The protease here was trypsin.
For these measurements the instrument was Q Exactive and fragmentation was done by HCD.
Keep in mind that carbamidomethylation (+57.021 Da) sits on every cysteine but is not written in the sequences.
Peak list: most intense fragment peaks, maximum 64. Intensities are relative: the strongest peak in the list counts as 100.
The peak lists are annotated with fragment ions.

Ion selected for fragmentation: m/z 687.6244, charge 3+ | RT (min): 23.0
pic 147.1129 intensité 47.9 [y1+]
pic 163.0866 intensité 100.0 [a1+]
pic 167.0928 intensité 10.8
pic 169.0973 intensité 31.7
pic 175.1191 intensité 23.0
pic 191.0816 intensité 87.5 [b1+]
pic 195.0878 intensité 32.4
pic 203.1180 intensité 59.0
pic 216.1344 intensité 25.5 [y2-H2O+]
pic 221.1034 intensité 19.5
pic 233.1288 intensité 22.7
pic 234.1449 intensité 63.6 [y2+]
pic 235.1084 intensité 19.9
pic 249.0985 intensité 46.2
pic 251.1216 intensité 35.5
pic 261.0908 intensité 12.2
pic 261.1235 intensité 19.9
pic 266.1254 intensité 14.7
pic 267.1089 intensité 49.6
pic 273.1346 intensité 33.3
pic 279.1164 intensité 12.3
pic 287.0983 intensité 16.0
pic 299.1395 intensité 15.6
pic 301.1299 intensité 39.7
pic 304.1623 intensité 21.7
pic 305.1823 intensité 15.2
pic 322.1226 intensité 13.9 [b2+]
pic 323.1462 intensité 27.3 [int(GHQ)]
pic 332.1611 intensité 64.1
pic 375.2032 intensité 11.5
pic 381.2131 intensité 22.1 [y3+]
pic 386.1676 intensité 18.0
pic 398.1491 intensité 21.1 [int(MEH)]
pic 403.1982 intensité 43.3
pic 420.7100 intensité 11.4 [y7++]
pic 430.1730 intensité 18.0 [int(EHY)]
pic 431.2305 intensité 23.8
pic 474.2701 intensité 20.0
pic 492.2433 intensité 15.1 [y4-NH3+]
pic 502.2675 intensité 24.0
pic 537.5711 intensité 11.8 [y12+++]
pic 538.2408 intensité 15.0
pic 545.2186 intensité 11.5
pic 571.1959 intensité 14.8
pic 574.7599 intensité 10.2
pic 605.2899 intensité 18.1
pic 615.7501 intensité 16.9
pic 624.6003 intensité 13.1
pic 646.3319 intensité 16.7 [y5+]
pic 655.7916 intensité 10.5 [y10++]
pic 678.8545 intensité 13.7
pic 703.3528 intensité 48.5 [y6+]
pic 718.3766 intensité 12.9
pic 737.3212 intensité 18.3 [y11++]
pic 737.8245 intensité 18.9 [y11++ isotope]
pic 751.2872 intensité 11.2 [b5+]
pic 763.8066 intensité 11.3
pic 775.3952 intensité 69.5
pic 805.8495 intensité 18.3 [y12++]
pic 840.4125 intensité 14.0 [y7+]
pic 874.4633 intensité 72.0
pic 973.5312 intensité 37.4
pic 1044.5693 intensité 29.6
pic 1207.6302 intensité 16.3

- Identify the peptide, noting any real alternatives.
  (carb)-FMEHYYCFHGHQFSK [90%]